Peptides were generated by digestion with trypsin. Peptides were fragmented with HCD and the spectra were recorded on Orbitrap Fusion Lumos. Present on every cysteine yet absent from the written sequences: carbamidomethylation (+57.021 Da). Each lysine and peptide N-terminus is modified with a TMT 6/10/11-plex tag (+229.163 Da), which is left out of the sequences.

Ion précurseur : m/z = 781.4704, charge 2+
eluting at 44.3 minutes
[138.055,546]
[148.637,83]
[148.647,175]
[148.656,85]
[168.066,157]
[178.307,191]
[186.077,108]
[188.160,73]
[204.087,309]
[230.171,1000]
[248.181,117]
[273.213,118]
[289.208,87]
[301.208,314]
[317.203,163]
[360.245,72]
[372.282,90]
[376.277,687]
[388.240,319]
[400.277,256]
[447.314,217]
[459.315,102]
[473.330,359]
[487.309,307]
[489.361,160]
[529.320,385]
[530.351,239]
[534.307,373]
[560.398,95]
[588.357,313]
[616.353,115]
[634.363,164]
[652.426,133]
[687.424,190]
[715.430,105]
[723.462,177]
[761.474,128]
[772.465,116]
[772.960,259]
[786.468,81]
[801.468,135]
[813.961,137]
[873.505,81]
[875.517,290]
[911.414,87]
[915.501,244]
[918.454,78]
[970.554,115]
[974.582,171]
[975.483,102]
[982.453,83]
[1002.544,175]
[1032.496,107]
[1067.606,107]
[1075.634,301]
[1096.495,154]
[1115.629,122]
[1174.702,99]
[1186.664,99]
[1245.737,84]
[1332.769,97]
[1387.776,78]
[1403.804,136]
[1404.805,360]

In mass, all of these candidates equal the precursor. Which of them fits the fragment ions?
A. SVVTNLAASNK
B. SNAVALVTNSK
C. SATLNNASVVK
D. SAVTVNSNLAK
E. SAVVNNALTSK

Option D: SAVTVNSNLAK. Matched b and y ions per candidate: 4 for A, 4 for B, 6 for C, 18 for D and 8 for E.

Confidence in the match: secure, 99%
Assigned peaks:
- 376.277: y1
- 447.314: y2
- 560.398: y3
- 761.474: y5
- 875.517: y6
- 974.582: y7
- 1075.634: y8
- 1174.702: y9
- 1245.737: y10
- 317.203: b1
- 388.240: b2
- 487.309: b3
- 588.357: b4
- 687.424: b5
- 801.468: b6
- 1002.544: b8
- 1115.629: b9
- 1186.664: b10
- 529.320: y8-H2O++
- 289.208: a1
- 360.245: a2
- 459.315: a3
- 772.465: parent-H2O++
- 772.960: parent-NH3++
- 230.171: whole tag